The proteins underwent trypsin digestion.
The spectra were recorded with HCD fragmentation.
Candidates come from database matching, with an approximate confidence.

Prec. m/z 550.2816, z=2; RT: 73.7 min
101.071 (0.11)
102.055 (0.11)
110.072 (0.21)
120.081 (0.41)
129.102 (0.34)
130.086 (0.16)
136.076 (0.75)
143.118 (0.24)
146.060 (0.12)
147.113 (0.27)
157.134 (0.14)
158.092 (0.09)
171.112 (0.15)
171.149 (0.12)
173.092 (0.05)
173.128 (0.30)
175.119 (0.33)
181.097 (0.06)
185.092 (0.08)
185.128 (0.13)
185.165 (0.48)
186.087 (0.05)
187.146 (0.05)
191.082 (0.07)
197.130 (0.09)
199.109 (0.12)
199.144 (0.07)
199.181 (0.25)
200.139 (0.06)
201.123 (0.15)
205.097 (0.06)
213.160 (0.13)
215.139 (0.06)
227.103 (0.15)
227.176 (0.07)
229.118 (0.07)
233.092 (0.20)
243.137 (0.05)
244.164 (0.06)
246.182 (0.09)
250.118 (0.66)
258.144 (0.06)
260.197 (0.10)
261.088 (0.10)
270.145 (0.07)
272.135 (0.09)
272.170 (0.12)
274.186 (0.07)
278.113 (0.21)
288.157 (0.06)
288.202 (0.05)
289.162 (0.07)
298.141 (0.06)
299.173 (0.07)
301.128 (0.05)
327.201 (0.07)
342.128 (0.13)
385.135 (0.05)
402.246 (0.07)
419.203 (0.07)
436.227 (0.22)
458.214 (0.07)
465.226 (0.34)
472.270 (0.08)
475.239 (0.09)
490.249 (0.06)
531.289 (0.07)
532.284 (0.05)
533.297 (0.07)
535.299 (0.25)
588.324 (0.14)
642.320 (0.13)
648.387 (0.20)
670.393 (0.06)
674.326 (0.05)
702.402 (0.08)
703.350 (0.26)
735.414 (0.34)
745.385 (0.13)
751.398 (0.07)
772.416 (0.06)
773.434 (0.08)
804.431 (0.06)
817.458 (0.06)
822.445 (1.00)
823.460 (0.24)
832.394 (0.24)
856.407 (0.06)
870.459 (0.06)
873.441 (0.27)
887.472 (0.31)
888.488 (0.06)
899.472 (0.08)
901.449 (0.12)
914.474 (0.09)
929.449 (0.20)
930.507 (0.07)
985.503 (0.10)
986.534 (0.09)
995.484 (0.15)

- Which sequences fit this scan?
  NYSSLVFNR
How sure: very strong

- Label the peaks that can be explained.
  y7 at 822.445; imm(Y) at 136.076; a2 at 250.118; imm(F) at 120.081; y6 at 735.414; y1 at 175.119; y4 at 535.299; y3 at 436.227; b2 at 278.113; y5 at 648.387; b2-NH3 at 261.088; y8 at 985.503; y2-NH3 at 272.135; y1-NH3 at 158.092; y2 at 289.162; internal-SSL-H2O at 270.145; y3-NH3 at 419.203; internal-SSL at 288.157; y7-H2O at 804.431

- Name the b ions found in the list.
  b2.